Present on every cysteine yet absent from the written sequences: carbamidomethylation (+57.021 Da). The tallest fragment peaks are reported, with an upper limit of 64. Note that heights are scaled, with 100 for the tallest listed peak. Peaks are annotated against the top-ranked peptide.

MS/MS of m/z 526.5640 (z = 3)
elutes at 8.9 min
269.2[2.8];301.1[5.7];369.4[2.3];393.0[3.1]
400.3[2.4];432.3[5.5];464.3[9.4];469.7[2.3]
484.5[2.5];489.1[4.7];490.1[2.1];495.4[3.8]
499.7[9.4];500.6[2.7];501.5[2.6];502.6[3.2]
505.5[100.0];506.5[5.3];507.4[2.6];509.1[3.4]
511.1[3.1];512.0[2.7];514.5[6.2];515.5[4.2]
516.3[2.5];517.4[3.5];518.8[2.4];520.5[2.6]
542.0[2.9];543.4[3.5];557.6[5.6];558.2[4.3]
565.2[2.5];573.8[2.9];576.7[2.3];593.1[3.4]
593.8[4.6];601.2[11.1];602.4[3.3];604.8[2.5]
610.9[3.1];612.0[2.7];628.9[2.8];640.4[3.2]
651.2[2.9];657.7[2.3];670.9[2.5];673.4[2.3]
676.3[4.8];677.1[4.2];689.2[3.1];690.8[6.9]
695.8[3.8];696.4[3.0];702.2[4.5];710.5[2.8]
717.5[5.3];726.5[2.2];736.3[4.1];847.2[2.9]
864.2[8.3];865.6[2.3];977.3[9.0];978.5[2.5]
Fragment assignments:
* 432.3 = b3
* 464.3 = y4
* 601.2 = y5
* 602.4 = y5 13C
* 736.3 = b6
* 864.2 = b7
* 977.3 = b8
Assignment: RCDCGSQLHAAM[Oxidation]R
Assignment confidence: near certain
Other contenders: nothing close
Molecular formula: C59H100N24O21S3 | Calculated monoisotopic mass: 1576.6657 Da | Mass error: +2.8 ppm | Matched intensity: 15% | Bonds covered: 5 of 12 | Source protein: Riboflavin biosynthesis protein RibBA (ribBA, B2UNE8) | Neutral mass: 1576.670 Da

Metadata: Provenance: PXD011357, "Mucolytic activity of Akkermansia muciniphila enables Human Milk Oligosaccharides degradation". The sample was sourced from Akkermansia muciniphila ATCC BAA-835. Sample conditions: strain: Muc T (ATCC BAA-835); material: cells; genotype: wild type; medium: basal medium with 0.5% purified mucin; time: 15 h. For digestion, trypsin was used. Measured on LTQ Orbitrap (CID). Expect fragment mass errors of up to 0.5 m/z.